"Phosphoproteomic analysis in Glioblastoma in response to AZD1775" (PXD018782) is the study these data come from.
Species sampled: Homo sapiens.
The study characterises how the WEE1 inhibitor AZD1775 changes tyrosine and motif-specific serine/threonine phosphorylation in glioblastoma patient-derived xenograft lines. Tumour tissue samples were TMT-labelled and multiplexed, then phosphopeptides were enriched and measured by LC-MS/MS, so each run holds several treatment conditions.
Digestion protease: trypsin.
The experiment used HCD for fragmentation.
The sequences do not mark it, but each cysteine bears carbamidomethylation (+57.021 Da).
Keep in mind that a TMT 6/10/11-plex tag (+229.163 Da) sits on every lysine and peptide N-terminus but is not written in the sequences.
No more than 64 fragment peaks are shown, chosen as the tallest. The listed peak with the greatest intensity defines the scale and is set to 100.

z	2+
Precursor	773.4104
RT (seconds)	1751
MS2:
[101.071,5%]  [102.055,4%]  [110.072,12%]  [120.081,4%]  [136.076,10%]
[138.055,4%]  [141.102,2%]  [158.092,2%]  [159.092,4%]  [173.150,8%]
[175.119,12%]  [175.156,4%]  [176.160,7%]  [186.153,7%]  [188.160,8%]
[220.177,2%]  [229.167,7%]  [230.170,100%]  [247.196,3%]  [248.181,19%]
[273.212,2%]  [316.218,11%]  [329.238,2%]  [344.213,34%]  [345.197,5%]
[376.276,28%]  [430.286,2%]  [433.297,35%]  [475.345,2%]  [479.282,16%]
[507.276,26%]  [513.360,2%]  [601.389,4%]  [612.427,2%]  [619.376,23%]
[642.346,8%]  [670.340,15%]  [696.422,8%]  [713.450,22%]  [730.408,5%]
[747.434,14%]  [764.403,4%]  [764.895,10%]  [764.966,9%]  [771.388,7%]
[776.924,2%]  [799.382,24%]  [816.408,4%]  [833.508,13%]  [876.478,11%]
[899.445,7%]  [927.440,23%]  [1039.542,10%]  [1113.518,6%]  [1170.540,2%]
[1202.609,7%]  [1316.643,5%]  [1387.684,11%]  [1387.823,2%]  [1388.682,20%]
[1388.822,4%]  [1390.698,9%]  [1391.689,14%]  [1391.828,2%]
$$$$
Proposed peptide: NYYEQWGK
Conf.: 0.99
Next best: none close
Modifications: only the fixed ones | Calculated monoisotopic mass: 1544.8029 Da | Bond coverage: 7 of 7 | Protein match: Heterogeneous nuclear ribonucleoproteins A2/B1 (HNRNPA2B1, P22626) | Measured neutral mass: 1544.806 Da | Residues the ladder does not order: none
What each peak is: 376.276 is y1; 433.297 is y2; 619.376 is y3; 747.434 is y4; 876.478 is y5; 1039.542 is y6; 1202.609 is y7; 344.213 is b1; 507.276 is b2; 670.340 is b3; 799.382 is b4; 927.440 is b5; 1113.518 is b6; 1170.540 is b7; 730.408 is y4-NH3; 316.218 is a1; 479.282 is a2; 642.346 is a3; 771.388 is a4; 899.445 is a5; 764.403 is p-H2O++; 764.895 is p-NH3++; 101.071 is immonium Q; 102.055 is immonium E; 136.076 is immonium Y; 159.092 is immonium W; 230.170 is whole tag